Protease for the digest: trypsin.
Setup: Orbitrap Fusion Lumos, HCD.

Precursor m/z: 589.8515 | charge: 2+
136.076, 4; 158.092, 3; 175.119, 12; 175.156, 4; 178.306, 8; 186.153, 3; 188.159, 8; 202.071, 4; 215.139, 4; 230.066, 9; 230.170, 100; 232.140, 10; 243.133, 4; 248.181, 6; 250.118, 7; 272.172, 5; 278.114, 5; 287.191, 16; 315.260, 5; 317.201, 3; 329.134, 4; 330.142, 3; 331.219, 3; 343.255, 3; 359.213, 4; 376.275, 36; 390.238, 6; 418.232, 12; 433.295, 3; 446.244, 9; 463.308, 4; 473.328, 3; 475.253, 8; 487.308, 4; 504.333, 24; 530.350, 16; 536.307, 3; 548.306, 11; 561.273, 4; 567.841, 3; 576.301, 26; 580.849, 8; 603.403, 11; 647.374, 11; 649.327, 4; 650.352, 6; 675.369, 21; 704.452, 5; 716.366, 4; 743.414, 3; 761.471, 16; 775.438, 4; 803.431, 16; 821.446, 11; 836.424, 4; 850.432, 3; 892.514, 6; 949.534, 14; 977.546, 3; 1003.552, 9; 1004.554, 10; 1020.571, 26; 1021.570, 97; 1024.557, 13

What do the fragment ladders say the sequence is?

From precursor m/z 589.8515 and charge 2+, the neutral mass comes to 1177.688 Da.

Beginning at water plus a proton (19.018), read the y ions from the C-terminus:
y1 376.275: +357.257 = K(+229.16)
y2 504.333: +128.058 = Q
y3 603.403: +99.070 = V
y4 704.452: +101.049 = T
y5 761.471: +57.019 = G
y6 892.514: +131.043 = M
Last y ion to whole peptide (MH+): 286.18 = G with the terminal +229.16

Series: b; read from: N-terminus; start: a proton (1.007):
b1 287.191: +286.184 = G with the terminal +229.16
b2 418.232: +131.041 = M
b3 475.253: +57.021 = G
b4 576.301: +101.048 = T
b5 675.369: +99.068 = V
b6 803.431: +128.062 = Q
From the last b ion to the whole peptide (MH+ - H2O): 357.25 = K(+229.16)

Calculated mass 1177.689 Da; matched peptide (+229.16)-GMGTVQK(+229.16).

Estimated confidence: 99%
Fragment annotation: y1 at 376.275 | y2 at 504.333 | y3 at 603.403 | y4 at 704.452 | y5 at 761.471 | y6 at 892.514 | b1 at 287.191 | b2 at 418.232 | b3 at 475.253 | b4 at 576.301 | b5 at 675.369 | b6 at 803.431 | y2-NH3 at 487.308 | a2 at 390.238 | a4 at 548.306 | a5 at 647.374 | a6 at 775.438 | p-H2O^2+ at 580.849 | whole tag at 230.170